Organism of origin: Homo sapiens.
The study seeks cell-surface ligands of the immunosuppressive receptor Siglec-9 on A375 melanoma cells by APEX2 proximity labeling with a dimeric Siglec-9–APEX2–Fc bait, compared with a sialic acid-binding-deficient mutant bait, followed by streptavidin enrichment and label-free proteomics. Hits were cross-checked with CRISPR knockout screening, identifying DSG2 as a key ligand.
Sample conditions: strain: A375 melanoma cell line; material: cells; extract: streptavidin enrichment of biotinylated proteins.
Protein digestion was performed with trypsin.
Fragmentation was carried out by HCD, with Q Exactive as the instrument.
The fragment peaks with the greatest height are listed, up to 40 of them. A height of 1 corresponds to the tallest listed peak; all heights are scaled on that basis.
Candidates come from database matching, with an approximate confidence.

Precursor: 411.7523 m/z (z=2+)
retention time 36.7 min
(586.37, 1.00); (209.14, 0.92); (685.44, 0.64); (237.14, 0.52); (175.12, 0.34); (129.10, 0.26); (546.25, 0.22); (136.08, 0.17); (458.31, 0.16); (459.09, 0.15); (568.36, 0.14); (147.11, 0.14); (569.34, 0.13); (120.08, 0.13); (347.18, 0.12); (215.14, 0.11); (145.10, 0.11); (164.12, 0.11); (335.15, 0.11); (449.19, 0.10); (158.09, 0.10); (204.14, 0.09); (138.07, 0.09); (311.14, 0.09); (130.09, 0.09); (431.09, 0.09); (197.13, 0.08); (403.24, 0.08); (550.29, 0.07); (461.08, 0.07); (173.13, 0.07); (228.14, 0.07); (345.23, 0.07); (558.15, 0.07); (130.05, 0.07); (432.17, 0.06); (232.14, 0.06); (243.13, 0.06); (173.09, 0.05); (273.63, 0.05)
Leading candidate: HVQLLGR (0.99)
Modified residues: none
Monoisotopic mass: 821.4872 Da
Precursor mass error: +3.5 ppm
Matched intensity: 60%
Bond coverage: 6 of 6
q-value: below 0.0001
Residues the ladder does not order: none
Fragment annotation: 175.12 is y1+ | 232.14 is y2+ | 345.23 is y3+ | 458.31 is y4+ | 586.37 is y5+ | 685.44 is y6+ | 237.14 is b2+ | 158.09 is y1-NH3+ | 569.34 is y5-NH3+ | 347.18 is b3-H2O+ | 209.14 is a2+ | 403.24 is prec-NH3++ | 228.14 is int VQ